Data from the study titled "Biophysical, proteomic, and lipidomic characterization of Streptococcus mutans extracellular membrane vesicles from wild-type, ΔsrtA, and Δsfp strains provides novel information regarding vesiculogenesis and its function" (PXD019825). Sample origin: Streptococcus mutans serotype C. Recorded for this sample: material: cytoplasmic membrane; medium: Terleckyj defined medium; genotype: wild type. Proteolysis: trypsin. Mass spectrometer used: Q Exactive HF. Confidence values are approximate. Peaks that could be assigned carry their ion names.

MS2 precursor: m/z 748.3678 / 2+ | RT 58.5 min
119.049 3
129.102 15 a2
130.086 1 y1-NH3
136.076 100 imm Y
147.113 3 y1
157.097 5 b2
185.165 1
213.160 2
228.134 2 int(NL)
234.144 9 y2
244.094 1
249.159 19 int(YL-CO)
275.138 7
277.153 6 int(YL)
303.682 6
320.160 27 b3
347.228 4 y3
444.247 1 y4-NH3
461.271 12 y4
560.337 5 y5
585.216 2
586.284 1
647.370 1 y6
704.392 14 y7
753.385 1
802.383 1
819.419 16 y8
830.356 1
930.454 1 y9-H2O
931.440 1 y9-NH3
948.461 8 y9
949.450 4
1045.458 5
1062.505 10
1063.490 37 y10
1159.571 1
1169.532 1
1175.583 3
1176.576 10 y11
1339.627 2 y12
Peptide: GVYLN(+0.98)EDGSVNLSK, 0.98
Modifications: deamidation on N5 | Elemental formula: C64H102N16O25 | Calculated monoisotopic mass: 1494.7202 Da | Precursor error: +0.6 ppm | Explained intensity: 85% | Cleavages seen: 12 of 13 | Protein's organism: Streptococcus mutans | Order taken from the database: G1-V2